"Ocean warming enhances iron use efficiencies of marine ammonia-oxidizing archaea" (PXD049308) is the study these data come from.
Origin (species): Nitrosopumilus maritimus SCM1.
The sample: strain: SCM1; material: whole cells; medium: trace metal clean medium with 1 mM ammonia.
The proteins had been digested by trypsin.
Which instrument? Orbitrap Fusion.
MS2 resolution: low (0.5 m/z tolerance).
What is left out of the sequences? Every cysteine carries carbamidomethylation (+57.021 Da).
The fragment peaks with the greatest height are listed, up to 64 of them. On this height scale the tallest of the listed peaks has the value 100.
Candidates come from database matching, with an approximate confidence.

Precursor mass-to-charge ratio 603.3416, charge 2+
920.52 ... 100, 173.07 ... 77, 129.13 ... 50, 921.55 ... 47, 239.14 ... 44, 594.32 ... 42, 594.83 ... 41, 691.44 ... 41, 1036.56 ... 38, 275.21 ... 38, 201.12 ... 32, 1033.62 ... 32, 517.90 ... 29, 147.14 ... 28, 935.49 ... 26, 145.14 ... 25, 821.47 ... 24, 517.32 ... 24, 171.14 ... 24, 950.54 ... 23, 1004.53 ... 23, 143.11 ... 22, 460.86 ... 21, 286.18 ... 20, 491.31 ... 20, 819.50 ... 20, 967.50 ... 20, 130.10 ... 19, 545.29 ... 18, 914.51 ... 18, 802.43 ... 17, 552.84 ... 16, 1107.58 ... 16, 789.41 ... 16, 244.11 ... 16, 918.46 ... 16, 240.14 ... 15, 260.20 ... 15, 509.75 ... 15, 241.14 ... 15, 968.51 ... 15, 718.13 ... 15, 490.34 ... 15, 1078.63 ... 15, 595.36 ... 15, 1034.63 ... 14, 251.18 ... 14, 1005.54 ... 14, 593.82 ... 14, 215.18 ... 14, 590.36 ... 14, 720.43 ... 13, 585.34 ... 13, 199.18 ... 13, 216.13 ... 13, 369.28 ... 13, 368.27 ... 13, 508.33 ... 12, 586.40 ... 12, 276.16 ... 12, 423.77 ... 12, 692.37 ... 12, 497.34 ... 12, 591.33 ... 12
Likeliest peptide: TAITQTVTDKK
Confidence: high
Modifications: none
Molecular formula: C51H92N14O19
Calculated mass: 1204.6663 Da
Mass error: +1.9 ppm
Intensity explained: 48%
Backbone bonds with an ion: 9 of 10
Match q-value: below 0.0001
From protein: Asparagine synthase (Nmar_1466, A9A3V0)
Protein positions: 14-24
Organism: Nitrosopumilus maritimus
Precursor neutral mass: 1204.669 Da
Stretches of unproven order: T8-D9
Identified fragments:
m/z 129.13: y1-18
m/z 145.14: a2
m/z 147.14: y1
m/z 173.07: b2
m/z 275.21: y2
m/z 286.18: b3
m/z 369.28: b4-18
m/z 460.86: y8(2+)
m/z 491.31: y4
m/z 497.34: b5-18
m/z 517.32: y9(2+)
m/z 552.84: y10(2+)
m/z 590.36: y5
m/z 594.32: prec-18(2+)
m/z 691.44: y6
m/z 692.37: y6 isotope
m/z 802.43: y7-17
m/z 819.50: y7
m/z 914.51: b9-17
m/z 920.52: y8
m/z 921.55: y8 isotope
m/z 1033.62: y9
m/z 1034.63: y9 isotope